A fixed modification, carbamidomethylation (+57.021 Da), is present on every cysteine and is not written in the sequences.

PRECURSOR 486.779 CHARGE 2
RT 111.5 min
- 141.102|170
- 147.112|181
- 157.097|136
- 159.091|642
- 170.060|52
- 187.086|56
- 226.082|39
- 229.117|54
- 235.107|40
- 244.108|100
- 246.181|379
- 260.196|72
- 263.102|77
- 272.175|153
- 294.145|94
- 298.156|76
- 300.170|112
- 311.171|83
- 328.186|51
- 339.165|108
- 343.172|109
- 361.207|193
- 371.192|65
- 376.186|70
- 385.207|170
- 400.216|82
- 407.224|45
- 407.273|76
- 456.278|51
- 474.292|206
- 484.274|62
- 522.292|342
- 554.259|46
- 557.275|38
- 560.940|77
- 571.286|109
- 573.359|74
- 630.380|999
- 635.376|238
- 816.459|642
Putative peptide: (+43.01)-LWGVIDVK (almost certain)
Calculated mass: 971.5440 Da | Protein match: Cysteine and histidine-rich domain-containing protein 1 (CHORDC1, Q9UHD1) | Species: Homo sapiens | Measured neutral mass: 971.543 Da | Order not shown by the fragments: none
Fragment annotation: 147.112 y1, 157.097 b1, 159.091 imm(W), 229.117 internal ID, 244.108 internal WG, 246.181 y2, 328.186 internal VID, 343.172 b2, 361.207 y3, 385.207 internal GVID, 400.216 y7-NH3^2, 456.278 y4-H2O, 474.292 y4, 573.359 y5, 630.380 y6, 816.459 y7

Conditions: The sample was sourced from Homo sapiens. Protease used: trypsin. Note that fragmentation was by HCD.